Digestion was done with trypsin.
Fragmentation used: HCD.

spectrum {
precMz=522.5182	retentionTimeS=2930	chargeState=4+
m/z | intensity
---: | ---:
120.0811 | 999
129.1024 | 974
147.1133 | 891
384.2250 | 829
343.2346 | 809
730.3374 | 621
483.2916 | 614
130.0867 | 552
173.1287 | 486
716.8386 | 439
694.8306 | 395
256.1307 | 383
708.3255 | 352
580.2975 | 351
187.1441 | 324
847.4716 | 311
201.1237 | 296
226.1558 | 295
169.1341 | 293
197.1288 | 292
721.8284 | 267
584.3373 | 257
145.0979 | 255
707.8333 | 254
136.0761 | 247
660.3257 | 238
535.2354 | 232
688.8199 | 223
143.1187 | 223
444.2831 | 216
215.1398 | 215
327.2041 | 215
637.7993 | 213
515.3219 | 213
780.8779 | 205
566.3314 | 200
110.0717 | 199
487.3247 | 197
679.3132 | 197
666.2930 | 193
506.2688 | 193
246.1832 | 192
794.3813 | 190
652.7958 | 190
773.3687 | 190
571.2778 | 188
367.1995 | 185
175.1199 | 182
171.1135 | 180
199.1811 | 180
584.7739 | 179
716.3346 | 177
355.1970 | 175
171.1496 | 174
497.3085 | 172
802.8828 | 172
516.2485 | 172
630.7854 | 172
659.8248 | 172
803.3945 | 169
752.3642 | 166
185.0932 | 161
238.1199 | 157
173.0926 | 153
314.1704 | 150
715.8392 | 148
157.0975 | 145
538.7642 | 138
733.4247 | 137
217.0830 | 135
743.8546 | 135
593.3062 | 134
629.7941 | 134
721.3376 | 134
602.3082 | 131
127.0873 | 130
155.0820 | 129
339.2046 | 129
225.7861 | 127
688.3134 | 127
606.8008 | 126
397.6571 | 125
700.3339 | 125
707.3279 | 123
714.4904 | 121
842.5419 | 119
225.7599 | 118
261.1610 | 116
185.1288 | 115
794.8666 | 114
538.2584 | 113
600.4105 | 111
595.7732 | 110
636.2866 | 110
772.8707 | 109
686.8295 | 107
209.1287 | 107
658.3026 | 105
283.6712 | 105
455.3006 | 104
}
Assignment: KPSAVTANDFVFSGLATPVK and a potassium ion in place of a proton (+37.956 Da), position not fixed by the fragments - 90%
Precursor neutral mass: 2086.044 Da
Fragment annotation: 120.08 (imm. F), 129.10 (y1-H2O), 130.09 (y1-NH3), 143.12 (internal AV-CO), 145.10 (internal TA-CO), 147.11 (y1), 155.08 (internal TA-H2O), 157.10 (b3^2+), 169.13 (internal PV-CO), 171.11 (internal AV), 173.09 (internal TA), 173.13 (internal VT-CO), 185.09 (internal PS), 185.13 (internal LA), 197.13 (internal PV), 201.12 (internal VT), 209.13 (b2-NH3), 226.16 (b2), 238.12 (internal PSA-H2O), 246.18 (y2), 256.13 (internal PSA), 283.67 (b6-H2O^2+), 343.23 (y3), 355.20 (internal PSAV), 367.20 (b4-NH3), 384.23 (b4), 444.28 (y4), 455.30 (a5), 483.29 (b5), 497.31 (y5-H2O), 515.32 (y5), 535.24 (b10^2+), 566.33 (b6-H2O), 584.34 (b6), 584.77 (b11^2+), 658.30 (b12^2+), 659.82 (y12^2+), 660.33 (y12^2+ isotope), 707.83 (y13-H2O^2+), 708.33 (y13-NH3^2+), 716.84 (y13^2+), 721.34 (b14-H2O^2+), 721.83 (b14-NH3^2+), 730.34 (b14^2+), 743.85 (y14-NH3^2+), 752.36 (y14^2+), 794.38 (y15-NH3^2+), 802.88 (y15^2+)